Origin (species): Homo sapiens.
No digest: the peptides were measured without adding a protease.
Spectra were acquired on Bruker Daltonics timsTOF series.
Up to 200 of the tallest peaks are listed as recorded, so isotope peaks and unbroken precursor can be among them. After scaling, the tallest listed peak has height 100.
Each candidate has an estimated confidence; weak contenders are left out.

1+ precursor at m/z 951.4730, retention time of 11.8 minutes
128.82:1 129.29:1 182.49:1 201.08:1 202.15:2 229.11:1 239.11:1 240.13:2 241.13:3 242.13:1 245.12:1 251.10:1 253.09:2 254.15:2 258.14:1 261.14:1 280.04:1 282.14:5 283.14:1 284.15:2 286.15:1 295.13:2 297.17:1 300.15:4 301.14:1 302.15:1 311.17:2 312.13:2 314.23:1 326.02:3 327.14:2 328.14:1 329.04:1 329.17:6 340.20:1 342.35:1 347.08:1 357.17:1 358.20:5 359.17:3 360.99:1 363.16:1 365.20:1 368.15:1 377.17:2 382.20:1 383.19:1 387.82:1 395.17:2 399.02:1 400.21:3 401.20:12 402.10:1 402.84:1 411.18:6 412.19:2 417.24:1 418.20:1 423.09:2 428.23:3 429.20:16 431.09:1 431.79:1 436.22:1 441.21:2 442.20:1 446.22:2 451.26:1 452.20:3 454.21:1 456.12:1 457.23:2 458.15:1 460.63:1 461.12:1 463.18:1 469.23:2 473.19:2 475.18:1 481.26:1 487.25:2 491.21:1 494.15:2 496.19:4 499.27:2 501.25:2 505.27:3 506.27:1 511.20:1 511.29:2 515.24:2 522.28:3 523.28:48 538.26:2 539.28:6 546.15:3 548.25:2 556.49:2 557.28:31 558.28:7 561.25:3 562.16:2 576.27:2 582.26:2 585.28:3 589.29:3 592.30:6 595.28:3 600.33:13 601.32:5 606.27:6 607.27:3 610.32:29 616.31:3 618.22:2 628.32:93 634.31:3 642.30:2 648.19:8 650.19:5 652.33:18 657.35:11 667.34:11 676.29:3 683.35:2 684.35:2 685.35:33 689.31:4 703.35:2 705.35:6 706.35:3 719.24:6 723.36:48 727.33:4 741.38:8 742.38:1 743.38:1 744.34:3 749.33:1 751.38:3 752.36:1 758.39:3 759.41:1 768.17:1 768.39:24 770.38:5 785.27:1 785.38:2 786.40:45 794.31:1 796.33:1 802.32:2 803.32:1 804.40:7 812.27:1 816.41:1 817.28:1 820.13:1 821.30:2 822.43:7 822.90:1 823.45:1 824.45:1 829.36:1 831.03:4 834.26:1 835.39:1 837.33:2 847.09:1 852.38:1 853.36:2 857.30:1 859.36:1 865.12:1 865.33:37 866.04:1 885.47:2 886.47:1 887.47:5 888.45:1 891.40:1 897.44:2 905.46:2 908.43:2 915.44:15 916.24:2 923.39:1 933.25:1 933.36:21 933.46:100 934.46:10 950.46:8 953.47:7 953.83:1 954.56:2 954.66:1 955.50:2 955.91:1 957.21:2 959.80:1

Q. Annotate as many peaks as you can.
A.
523.28 y5
652.33 y6 +E
723.36 y7 +A
822.43 y8 +V
229.11 b2 +EV
300.15 b3 +A
429.20 b4 +E
557.28 b5 +K
628.32 b6 +A
685.35 b7 +G
786.40 b8 +T
505.27 y5-H2O
634.31 y6-H2O
705.35 y7-H2O
804.40 y8-H2O
411.18 b4-H2O
539.28 b5-H2O
610.32 b6-H2O
667.34 b7-H2O
768.39 b8-H2O
401.20 a4
600.33 a6
657.35 a7
758.39 a8
933.46 parent-H2O
240.13 internal EK-H2O
258.14 internal EK
311.17 internal AEK-H2O
329.17 internal AEK
358.20 internal KAGT
400.21 internal AEKA
412.19 b4-H2O M+1
506.27 y5-H2O M+1
558.28 b5 M+1
601.32 a6 M+1
706.35 y7-H2O M+1
934.46 parent-H2O M+1

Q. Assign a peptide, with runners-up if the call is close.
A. EVAEKAGTF (confidence 99%)

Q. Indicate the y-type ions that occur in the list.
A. y5, y6, y7 and y8.

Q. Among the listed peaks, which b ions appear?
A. b2, b3, b4, b5, b6, b7 and b8.

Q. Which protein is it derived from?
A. Trafficking protein particle complex subunit 4 (TRAPPC4, Q9Y296), residues 207 to 215.